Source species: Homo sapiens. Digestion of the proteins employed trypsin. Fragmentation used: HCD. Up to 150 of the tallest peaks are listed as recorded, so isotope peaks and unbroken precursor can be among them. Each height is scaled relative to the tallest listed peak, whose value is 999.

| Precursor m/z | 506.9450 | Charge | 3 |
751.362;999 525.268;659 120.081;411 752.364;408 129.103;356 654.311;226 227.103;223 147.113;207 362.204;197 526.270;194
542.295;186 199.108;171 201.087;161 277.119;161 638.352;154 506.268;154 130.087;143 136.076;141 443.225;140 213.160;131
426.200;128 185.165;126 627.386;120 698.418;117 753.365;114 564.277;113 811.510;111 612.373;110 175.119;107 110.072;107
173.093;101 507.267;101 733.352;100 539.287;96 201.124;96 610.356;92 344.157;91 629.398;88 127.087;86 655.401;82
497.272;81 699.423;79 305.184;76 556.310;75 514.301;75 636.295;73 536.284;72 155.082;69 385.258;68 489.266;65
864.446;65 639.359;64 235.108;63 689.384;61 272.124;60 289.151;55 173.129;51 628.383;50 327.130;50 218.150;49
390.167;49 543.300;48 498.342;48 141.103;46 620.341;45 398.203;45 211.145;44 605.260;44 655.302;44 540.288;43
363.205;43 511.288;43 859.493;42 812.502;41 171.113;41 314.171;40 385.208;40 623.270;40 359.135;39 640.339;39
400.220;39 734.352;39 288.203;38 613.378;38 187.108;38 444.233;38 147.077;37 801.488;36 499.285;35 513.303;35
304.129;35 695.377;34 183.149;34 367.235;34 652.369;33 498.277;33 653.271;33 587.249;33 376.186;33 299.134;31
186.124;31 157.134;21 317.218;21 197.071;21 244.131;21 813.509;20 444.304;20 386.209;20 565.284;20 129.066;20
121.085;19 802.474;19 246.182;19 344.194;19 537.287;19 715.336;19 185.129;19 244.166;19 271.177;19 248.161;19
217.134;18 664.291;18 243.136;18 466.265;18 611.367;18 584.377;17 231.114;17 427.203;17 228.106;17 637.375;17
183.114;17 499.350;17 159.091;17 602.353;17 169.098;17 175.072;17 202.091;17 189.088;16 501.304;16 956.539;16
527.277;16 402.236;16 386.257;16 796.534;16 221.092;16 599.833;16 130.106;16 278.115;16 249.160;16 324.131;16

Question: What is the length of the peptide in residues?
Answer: It contains 14 residues.

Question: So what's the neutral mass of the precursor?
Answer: (m/z − 1.00728) × 3 = 1517.813 Da.

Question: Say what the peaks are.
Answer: y(1) (147.113), y(2) (248.161), y(3) (305.184), y(4) (362.204), y(5) (525.268), y(6) (654.311), y(7) (751.362), y(7)(2+) (376.186), y(8) (864.446), y(9)(2+) (489.266), y(11)(3+) (402.236), b(4) (443.225), b(5) (542.295), y(1)-H2O (129.103), y(1)-NH3 (130.087), y(4)-H2O (344.194), y(4)-NH3(2+) (173.093), y(6)-H2O (636.295), y(7)-H2O (733.352), b(4)-NH3 (426.200), b(6)-H2O (637.375), b(6)-NH3 (638.352), a(5) (514.301), LP-CO internal (183.149), VL-CO internal (185.165), PE-CO internal (199.108), LP internal (211.145), VL internal (213.160), YG internal (221.092), PE internal (227.103), DK internal (244.131), YGG internal (278.115), PEY internal (390.167), GDKV internal (400.220), PEYGGT internal (605.260), immonium Y (136.076), y(1)-H2O iso1 (130.106), PE internal iso1 (228.106), y(4) iso1 (363.205), b(4)-NH3 iso1 (427.203), y(5) iso1 (526.270), y(5) iso2 (527.277), b(5) iso1 (543.300), b(6)-NH3 iso1 (639.359), y(7)-H2O iso1 (734.352), y(7) iso1 (752.364), y(7) iso2 (753.365)

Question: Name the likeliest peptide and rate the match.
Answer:
* (carb)-VGDKVLLPEYGGTK (near certain)